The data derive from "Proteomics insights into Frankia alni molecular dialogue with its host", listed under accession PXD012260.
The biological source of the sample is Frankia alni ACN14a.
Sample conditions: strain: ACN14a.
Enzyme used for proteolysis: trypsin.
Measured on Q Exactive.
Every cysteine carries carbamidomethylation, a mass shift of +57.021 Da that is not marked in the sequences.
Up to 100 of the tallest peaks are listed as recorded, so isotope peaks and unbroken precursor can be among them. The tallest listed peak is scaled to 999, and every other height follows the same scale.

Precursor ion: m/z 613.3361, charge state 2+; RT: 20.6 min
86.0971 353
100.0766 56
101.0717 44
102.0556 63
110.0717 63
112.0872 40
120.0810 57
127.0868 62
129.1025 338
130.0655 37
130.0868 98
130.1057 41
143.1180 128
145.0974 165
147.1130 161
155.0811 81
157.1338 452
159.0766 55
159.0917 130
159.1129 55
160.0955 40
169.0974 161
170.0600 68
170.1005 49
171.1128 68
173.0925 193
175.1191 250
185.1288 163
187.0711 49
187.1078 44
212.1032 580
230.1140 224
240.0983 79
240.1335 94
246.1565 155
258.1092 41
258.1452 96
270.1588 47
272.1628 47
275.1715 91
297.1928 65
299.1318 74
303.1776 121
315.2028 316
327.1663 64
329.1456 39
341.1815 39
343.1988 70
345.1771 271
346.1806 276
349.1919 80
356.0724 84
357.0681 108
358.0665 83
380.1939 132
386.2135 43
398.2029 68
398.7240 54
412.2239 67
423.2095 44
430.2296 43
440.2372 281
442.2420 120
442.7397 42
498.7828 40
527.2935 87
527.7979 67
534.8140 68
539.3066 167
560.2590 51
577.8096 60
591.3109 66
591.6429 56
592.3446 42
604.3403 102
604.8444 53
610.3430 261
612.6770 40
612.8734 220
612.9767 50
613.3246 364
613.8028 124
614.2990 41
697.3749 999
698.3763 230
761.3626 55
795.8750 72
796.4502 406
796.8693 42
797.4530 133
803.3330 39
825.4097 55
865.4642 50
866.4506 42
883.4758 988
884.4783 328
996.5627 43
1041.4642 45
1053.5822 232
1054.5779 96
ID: ATGLSVSAVHQR (near certain)
PTMs: none | Chemical formula: C51H88N18O17 | Mass error: +0.1 ppm | Intensity explained: 63% | Protein match: AsnC-family transcriptional regulator (Partial) (FRAAL3761, Q0RJA8) | Position in protein: 27-38 | Protein's organism: Frankia alni
Annotation: 86.0971 = L/I immonium, 101.0717 = Q immonium, 110.0717 = H immonium, 112.0872 = R-17 immonium, 143.1180 = internal GL-28, 145.0974 = a2, 155.0811 = b2-18, 159.0766 = internal TG, 159.1129 = internal SV-28, 169.0974 = internal SV-18, 170.1005 = internal SV-18 M+1, 171.1128 = internal GL, 173.0925 = b2, 175.1191 = y1, 187.1078 = internal SV, 212.1032 = b3-18, 230.1140 = b3, 240.1335 = internal GLS-18, 258.1452 = internal GLS, 272.1628 = internal TGL, 303.1776 = y2, 315.2028 = a4, 343.1988 = b4, 345.1771 = internal SVSA, 349.1919 = y6^2, 398.7240 = y7^2, 412.2239 = b5-18, 423.2095 = y3-17, 430.2296 = b5, 440.2372 = y3, 442.2420 = y8^2, 442.7397 = y8^2 M+1, 498.7828 = y9^2, 527.2935 = y10^2, 527.7979 = y10^2 M+1, 539.3066 = y4, 610.3430 = y5, 697.3749 = y6, 698.3763 = y6 M+1, 796.4502 = y7, 797.4530 = y7 M+1, 865.4642 = y8-18, 866.4506 = y8-17, 883.4758 = y8, 884.4783 = y8 M+1, 996.5627 = y9, 1053.5822 = y10, 1054.5779 = y10 M+1